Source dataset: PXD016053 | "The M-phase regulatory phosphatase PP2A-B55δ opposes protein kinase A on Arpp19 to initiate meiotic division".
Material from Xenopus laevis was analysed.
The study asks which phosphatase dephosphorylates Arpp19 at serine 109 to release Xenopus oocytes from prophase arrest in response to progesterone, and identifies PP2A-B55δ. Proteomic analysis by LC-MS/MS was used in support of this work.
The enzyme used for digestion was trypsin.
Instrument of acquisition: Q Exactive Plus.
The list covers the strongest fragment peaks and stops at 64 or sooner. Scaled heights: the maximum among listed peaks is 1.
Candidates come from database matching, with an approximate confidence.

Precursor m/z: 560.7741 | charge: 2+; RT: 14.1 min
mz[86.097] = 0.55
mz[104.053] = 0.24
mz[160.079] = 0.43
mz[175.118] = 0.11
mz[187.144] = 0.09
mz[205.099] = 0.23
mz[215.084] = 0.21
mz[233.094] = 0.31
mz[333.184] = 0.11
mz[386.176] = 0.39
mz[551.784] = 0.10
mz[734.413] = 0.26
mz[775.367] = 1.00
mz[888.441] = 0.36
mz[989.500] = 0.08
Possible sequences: {"MTIGQQEGTR": "firm, 99%"}
PTMs: none
Calculated monoisotopic mass: 1119.5343 Da
Mass error: -0.5 ppm
Explained intensity: 72%
Precursor neutral mass: 1119.534 Da
Annotated peaks: L/I immonium = 86.097, M immonium = 104.053, y1 = 175.118, a2 = 205.099, b2-H2O = 215.084, b2 = 233.094, y3 = 333.184, y7 = 775.367, y8 = 888.441, y9 = 989.500